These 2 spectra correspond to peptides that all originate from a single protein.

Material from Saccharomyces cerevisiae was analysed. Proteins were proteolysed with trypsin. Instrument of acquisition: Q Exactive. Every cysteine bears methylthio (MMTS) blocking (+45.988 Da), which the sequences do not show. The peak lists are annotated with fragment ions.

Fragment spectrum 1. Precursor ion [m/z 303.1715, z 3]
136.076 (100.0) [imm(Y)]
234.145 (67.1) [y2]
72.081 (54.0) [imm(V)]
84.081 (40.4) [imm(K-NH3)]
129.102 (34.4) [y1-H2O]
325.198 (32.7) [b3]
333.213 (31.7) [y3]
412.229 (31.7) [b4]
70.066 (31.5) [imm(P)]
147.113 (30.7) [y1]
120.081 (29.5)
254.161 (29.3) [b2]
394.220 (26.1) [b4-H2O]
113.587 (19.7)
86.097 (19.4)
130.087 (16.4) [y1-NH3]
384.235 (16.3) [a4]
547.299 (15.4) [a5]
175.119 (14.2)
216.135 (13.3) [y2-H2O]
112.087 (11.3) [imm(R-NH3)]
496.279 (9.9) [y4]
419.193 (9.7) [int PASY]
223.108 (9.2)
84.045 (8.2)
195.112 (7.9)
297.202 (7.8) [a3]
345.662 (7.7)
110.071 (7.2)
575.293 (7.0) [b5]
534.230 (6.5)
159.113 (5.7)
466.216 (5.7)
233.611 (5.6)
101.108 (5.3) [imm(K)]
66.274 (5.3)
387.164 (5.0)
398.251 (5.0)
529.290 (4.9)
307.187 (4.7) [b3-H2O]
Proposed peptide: RPASYVSK (prob. 99%)

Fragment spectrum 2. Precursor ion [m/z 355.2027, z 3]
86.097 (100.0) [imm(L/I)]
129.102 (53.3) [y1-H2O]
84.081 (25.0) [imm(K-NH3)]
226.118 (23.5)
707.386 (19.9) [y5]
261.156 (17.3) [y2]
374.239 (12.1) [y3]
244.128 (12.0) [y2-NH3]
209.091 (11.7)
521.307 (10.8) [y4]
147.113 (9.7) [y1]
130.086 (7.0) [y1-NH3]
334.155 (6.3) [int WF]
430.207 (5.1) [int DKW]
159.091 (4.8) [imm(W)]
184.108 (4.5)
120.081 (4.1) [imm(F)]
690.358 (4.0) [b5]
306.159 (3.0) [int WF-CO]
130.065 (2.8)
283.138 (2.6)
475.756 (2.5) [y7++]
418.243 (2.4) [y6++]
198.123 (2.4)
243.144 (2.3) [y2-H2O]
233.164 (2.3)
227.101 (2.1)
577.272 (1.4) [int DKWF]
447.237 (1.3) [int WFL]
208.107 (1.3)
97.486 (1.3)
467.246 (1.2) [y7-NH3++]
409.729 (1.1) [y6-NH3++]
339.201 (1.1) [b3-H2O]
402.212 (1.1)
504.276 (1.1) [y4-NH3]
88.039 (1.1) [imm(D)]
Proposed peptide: IDKWFLNK (prob. 99%)

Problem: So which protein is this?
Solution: Multifunctional protein URA2 (URA2, P07259).